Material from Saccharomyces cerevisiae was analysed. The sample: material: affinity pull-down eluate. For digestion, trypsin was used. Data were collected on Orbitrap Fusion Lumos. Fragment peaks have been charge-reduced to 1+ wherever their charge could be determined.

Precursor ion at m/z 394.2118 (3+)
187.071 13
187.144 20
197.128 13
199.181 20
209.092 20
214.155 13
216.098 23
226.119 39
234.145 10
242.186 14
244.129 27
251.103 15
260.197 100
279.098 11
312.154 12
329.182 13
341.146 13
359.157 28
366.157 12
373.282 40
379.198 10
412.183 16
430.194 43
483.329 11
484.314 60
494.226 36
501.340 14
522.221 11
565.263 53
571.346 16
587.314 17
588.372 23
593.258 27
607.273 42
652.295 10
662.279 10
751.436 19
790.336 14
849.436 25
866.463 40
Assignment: ADKDYSQILK
Confidence in the match: 99%
Chemical formula: C52H85N13O18
Matched intensity: 76%
Backbone bonds with an ion: 7 of 9
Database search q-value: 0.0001
Protein: 26S proteasome regulatory subunit RPN5 (RPN5, Q12250)
Location: 9-18
Protein's organism: Saccharomyces cerevisiae
Observed mass: 1179.614 Da
Annotated peaks:
260.197	y2
484.314	y4-NH3
565.263	a5
430.194	b4
373.282	y3
866.463	y7
494.226	internal KDYS
359.157	internal DKD
244.129	internal DK
593.258	b5
849.436	y7-NH3
216.098	internal SQ
588.372	y5
187.144	y3^2
751.436	y6
412.183	b4-H2O
571.346	y5-NH3
251.103	internal YS
242.186	y2-H2O
501.340	y4
790.336	b7-H2O
187.071	b2
329.182	internal SQI
279.098	internal DY
483.329	y4-H2O
522.221	internal DKDY
662.279	b6-H2O